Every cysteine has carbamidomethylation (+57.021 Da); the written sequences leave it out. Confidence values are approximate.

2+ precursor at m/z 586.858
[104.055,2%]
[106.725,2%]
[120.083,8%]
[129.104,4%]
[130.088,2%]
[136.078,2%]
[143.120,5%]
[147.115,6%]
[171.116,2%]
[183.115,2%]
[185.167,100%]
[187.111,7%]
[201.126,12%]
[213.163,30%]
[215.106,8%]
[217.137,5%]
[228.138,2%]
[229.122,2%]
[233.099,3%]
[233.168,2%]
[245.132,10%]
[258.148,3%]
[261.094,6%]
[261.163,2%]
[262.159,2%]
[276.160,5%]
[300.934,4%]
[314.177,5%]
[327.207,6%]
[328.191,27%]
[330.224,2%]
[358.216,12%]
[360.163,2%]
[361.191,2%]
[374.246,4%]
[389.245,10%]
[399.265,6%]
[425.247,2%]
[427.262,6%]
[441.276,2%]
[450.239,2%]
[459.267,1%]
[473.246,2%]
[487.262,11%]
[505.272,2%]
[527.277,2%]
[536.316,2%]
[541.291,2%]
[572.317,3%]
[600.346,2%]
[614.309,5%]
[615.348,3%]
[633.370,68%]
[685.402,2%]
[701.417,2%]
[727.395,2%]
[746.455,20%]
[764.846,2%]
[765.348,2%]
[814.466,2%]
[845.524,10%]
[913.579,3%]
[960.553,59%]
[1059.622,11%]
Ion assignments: 147.115 = y1 | 276.160 = y2 | 389.245 = y3 | 536.316 = y4 | 633.370 = y5 | 746.455 = y6 | 845.524 = y7 | 960.553 = y8 | 1059.622 = y9 | 213.163 = b2 | 328.191 = b3 | 427.262 = b4 | 129.104 = y1-18 | 130.088 = y1-17 | 258.148 = y2-18 | 185.167 = a2 | 399.265 = a4 | 187.111 = int VD-28 | 215.106 = int VD | 217.137 = int PF-28 | 233.168 = int FL-28 | 245.132 = int PF | 261.163 = int FL | 314.177 = int VDV | 358.216 = int LPF | 425.247 = int DVLP | 487.262 = int PFLE | 120.083 = immonium F
Proposed peptide: IVDVLPFLEK, 0.99
Intensity explained: 81%
Cleavages seen: 9 of 9
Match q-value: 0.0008

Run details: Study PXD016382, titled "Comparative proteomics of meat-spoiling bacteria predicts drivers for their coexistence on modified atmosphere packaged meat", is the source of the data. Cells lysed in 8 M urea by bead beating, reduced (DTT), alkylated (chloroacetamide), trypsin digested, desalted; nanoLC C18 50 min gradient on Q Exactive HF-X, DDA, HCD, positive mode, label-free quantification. Sample conditions: material: bacterial cells; medium: meat simulation medium; time: exponential growth phase. Cleavage enzyme: trypsin. Peptides were fragmented with HCD and the spectra were recorded on Q Exactive HF-X.